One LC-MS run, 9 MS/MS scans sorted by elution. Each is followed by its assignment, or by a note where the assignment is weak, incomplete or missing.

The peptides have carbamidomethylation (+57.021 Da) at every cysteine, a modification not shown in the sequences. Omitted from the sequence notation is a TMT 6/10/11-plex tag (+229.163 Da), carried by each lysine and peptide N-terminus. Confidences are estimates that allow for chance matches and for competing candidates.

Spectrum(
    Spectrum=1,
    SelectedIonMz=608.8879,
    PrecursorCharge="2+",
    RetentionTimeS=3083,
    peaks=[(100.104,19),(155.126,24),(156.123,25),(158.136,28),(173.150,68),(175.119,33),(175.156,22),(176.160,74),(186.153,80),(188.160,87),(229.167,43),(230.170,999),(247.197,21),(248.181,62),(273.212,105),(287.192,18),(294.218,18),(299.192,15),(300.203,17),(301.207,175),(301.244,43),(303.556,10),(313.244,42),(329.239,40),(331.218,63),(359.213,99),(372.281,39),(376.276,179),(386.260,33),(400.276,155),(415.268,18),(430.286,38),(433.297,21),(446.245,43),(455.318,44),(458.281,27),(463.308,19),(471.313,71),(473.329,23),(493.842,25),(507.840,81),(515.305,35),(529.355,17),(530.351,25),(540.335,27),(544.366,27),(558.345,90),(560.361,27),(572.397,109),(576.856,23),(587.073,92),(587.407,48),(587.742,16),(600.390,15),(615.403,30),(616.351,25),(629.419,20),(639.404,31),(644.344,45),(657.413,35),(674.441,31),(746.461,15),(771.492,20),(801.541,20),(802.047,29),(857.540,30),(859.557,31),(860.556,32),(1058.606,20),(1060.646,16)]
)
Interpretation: VAVTSGPK (fairly high, 85%)
Monoisotopic mass: 1215.7593 Da; Bonds covered: 6 of 7; Organism: Emiliania huxleyi
Assigned peaks:
whole tag	230.170
a1	301.244
b1	329.239
a2	372.281
y1	376.276
b2	400.276
y2-H2O	455.318
y2	473.329
y3	530.351
a4	572.397
b4	600.390

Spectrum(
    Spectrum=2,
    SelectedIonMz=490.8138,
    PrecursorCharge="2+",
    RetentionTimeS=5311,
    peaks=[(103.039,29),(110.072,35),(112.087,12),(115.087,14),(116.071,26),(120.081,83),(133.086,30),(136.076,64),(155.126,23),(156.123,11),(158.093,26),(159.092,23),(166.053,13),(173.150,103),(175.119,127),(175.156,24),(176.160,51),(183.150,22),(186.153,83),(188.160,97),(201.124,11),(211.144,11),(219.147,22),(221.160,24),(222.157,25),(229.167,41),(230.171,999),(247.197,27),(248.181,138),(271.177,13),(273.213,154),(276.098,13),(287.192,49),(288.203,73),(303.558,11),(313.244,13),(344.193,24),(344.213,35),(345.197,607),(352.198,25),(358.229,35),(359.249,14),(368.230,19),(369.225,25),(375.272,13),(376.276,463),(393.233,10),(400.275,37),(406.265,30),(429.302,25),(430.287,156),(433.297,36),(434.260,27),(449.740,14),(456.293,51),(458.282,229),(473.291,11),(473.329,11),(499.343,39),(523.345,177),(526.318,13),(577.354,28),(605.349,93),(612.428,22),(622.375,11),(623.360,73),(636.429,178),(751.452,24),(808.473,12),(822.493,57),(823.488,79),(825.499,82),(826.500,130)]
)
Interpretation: no reliable match

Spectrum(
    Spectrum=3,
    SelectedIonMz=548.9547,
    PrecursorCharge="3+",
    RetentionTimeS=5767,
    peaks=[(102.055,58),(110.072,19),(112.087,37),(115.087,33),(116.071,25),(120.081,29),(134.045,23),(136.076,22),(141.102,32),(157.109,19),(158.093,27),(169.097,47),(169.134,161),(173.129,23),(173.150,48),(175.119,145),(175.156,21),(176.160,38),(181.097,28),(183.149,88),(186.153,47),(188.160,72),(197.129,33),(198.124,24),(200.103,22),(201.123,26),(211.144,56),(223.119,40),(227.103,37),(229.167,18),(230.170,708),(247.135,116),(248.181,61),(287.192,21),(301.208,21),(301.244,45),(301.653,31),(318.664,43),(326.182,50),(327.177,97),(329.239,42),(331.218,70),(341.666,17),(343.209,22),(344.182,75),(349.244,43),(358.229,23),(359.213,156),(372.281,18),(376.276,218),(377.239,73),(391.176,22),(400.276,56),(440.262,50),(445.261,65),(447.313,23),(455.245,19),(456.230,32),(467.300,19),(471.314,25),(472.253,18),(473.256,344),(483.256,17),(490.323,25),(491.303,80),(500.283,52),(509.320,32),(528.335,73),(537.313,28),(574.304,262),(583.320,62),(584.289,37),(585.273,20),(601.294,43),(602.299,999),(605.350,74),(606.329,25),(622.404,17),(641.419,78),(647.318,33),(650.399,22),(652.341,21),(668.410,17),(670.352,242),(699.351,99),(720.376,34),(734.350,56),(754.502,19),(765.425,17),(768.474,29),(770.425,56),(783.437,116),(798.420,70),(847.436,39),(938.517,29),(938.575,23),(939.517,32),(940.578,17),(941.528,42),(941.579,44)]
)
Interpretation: ENEPVLSM(ox)RPLD (high, 99%)
Monoisotopic mass: 1643.8392 Da; Bonds covered: 10 of 11; Organism: Emiliania huxleyi
Assigned peaks:
imm. E	102.055
imm. R-NH3	112.087
y1	134.045
whole tag	230.170
a1	331.218
y3	344.182
b1	359.213
internal SM(ox)R	391.176
a2	445.261
b2-H2O	455.245
b2-NH3	456.230
b2	473.256
y4-NH3	483.256
y4	500.283
a3	574.304
y5-CH4SO	583.320
b3-H2O	584.289
b3-NH3	585.273
b3	602.299
y5	647.318
y6-CH4SO	670.352
b4	699.351
y6	734.350
a5	770.425
y7-CH4SO	783.437
b5	798.420
y7	847.436

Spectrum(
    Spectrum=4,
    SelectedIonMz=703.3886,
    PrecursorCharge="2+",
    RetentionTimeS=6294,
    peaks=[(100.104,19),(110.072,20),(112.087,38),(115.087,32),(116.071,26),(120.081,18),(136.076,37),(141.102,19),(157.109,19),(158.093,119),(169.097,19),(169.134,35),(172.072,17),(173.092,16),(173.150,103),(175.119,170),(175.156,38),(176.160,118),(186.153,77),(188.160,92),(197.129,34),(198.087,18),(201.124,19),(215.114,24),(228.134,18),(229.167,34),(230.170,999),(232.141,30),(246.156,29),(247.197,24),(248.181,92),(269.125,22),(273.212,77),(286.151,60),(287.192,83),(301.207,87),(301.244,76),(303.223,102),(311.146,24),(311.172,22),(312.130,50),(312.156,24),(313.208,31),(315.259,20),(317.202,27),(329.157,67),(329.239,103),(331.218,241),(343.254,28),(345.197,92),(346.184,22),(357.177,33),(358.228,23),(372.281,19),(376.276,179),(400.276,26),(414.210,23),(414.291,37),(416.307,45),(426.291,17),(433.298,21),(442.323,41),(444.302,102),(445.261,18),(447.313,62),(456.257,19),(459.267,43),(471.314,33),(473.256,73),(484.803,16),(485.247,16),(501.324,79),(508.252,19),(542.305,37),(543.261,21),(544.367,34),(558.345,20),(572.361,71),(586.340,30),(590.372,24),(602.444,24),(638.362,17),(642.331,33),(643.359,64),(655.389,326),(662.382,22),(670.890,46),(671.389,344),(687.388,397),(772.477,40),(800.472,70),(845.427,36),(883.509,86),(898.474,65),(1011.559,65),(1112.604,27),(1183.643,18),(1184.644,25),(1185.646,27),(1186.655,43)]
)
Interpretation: TLGADIM(ox)INGR (high, 99%)
Monoisotopic mass: 1404.7598 Da; Bonds covered: 10 of 10
Assigned peaks:
imm. R-NH3	112.087
y1-H2O	157.109
y1-NH3	158.093
y1	175.119
y2-NH3	215.114
whole tag	230.170
y2	232.141
a1	303.223
y3-NH3	329.157
b1	331.218
y3	346.184
internal LGAD	357.177
a2	416.307
b2-H2O	426.291
b2	444.302
y4	459.267
b3	501.324
y5-CH4SO	542.305
a4	544.367
b4	572.361
y6-CH4SO	655.389
precursor-CH4SO(2+)	671.389
b5	687.388
a6	772.477
b6	800.472
b7-CH4SO	883.509
y9-CH4SO	898.474
y10-CH4SO	1011.559

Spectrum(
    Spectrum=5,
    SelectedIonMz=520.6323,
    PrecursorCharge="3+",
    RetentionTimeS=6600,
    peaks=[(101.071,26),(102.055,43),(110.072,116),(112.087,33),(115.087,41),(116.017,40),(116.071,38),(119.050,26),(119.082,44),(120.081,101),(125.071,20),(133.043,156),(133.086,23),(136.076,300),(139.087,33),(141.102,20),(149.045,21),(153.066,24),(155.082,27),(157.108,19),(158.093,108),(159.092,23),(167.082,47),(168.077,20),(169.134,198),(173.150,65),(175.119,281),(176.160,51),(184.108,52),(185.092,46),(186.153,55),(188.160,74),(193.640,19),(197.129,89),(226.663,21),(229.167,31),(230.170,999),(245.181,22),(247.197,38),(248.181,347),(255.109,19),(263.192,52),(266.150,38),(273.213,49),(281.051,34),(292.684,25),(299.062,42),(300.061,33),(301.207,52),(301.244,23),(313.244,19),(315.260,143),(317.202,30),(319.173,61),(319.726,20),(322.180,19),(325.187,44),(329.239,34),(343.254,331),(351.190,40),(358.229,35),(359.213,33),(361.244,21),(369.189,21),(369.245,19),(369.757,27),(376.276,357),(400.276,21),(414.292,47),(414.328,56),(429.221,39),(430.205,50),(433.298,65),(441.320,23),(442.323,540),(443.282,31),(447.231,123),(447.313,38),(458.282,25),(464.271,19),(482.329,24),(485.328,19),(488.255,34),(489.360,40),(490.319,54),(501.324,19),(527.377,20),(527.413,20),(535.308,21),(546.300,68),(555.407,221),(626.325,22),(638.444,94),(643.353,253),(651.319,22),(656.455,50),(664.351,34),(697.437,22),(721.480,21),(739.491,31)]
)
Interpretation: unidentified

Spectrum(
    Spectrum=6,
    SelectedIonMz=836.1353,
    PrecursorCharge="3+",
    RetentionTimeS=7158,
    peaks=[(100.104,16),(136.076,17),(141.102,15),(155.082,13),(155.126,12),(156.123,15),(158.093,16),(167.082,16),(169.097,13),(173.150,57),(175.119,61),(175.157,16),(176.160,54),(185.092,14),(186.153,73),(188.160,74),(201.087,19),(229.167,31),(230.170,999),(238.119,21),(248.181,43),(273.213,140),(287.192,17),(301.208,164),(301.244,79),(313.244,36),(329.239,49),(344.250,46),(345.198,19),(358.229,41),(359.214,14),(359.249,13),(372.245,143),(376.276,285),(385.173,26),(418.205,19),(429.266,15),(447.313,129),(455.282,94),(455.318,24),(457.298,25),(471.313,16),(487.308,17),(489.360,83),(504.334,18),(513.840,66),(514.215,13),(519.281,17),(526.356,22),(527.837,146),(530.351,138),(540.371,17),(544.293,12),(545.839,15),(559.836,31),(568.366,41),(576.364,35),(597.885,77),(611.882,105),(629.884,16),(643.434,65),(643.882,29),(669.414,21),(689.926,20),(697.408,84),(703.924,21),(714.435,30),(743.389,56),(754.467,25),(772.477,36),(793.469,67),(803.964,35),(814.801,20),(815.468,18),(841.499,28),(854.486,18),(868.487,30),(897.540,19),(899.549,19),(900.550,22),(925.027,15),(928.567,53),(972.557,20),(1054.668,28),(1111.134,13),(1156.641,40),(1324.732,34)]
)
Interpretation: AAM(ox)LEKPAPSAEELM(ox)AK (fairly high, 90%)
Monoisotopic mass: 2505.3791 Da; Bonds covered: 7 of 16; Organism: Emiliania huxleyi
Assigned peaks:
whole tag	230.170
a1	273.213
b1	301.208
a2	344.250
y1-NH3	359.249
b2	372.245
y1	376.276
internal PSAE	385.173
y2	447.313
b3-CH4SO	455.282
internal PSAEE	514.215
b3	519.281
internal KPA	526.356
y3-CH4SO	530.351
b6(2+)	559.836
b4-CH4SO	568.366
y4-CH4SO	643.434
b8(2+)	643.882
b5-CH4SO	697.408
b5-H2O	743.389
y5-CH4SO	772.477
precursor-CH4SO(3+)	814.801
y7-CH4SO	972.557
b6-CH4SO	1054.668
y9-CH4SO	1156.641
y11-CH4SO	1324.732

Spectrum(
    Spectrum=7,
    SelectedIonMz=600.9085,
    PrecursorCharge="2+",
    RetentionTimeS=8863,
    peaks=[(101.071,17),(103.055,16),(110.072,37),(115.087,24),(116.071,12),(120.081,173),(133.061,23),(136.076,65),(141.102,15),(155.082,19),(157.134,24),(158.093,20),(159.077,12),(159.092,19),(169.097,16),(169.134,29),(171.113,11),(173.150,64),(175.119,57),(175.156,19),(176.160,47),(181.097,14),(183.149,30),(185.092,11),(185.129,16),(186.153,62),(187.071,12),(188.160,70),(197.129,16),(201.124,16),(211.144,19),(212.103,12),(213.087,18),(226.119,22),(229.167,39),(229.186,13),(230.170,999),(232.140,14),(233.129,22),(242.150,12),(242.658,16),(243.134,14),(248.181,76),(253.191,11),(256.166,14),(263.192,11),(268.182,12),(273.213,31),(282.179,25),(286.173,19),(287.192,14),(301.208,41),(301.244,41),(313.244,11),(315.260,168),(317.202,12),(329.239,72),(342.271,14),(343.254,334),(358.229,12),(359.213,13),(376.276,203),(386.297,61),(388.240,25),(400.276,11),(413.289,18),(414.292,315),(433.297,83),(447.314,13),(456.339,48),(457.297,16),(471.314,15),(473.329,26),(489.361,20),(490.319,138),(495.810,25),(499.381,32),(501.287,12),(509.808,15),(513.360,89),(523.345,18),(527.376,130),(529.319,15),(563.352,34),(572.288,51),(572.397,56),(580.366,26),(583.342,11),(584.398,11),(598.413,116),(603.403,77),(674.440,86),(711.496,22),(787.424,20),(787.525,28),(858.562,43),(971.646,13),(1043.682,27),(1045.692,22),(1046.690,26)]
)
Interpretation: LAIALGGK (fairly high, 95%)
Monoisotopic mass: 1199.8007 Da; Bonds covered: 7 of 7
Assigned peaks:
whole tag	230.170
internal ALG	242.150
internal AIA	256.166
a1	315.260
b1	343.254
y1	376.276
a2	386.297
b2	414.292
y2	433.297
y3	490.319
a3	499.381
b3	527.376
b4	598.413
y4	603.403
y5	674.440
b5	711.496
y6	787.525
y7	858.562

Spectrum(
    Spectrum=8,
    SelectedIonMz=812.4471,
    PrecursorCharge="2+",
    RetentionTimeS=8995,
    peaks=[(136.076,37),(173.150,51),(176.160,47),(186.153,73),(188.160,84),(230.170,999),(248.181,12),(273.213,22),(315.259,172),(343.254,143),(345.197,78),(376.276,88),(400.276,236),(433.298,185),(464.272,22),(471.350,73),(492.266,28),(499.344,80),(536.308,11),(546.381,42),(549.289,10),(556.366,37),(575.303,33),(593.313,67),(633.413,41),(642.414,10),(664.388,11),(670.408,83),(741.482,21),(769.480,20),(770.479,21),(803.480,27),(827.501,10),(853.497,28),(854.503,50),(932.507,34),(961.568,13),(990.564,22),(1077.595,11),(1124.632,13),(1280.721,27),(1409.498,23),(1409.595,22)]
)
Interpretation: DFTVPIGECK (fairly high, 85%)
Monoisotopic mass: 1622.8744 Da; Bonds covered: 6 of 9
Assigned peaks:
whole tag	230.170
b1	345.197
y1	376.276
a2	464.272
b2	492.266
y2	536.308
b3-H2O	575.303
b3	593.313
y6	932.507
Looks chimeric with: IGVGNVGYSIGK, 2+, precursor 811.49. Ions: b2 400.276, y2 433.298, b3 499.344, y3 546.381, b4 556.366, y4 633.413, b5 670.408, b6 769.480, y6 853.497

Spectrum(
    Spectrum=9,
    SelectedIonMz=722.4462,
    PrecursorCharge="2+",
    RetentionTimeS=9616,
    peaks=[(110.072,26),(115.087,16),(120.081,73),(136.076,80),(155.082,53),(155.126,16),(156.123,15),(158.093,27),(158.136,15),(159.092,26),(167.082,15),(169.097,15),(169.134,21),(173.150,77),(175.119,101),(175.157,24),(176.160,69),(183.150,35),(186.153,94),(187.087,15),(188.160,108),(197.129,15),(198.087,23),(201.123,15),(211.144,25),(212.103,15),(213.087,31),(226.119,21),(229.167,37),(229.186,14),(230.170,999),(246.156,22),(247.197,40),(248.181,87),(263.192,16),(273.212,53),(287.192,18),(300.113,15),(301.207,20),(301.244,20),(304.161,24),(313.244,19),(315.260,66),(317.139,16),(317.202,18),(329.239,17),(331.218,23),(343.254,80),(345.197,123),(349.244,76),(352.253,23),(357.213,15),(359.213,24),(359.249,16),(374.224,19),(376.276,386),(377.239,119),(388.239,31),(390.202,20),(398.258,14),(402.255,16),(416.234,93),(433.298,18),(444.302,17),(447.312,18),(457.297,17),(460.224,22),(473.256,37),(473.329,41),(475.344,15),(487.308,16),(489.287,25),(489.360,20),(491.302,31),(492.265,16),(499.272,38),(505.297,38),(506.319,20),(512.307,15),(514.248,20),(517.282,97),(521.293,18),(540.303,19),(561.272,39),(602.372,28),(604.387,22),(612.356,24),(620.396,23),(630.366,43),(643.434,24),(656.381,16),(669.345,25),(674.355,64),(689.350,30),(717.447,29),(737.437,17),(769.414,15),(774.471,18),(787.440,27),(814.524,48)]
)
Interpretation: DATLPLIDK (fairly high, 85%)
Monoisotopic mass: 1442.8750 Da; Bonds covered: 7 of 8
Assigned peaks:
whole tag	230.170
a1	317.202
b1	345.197
y1-NH3	359.249
y1	376.276
a2	388.239
b2	416.234
a3	489.287
y2	491.302
b3-H2O	499.272
y7-NH3(2+)	506.319
b3	517.282
a4	602.372
y3	604.387
b4-H2O	612.356
b4	630.366
y5	814.524

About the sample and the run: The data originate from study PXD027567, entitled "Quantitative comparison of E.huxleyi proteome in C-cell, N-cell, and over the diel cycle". Organism: Emiliania huxleyi. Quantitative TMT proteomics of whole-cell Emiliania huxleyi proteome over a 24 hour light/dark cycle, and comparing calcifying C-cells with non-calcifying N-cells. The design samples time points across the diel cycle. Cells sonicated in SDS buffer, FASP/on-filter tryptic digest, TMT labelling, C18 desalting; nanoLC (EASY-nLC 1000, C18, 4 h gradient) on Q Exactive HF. Protease for the digest: trypsin. The peptide ions were fragmented by HCD; the mass spectrometer was Q Exactive HF.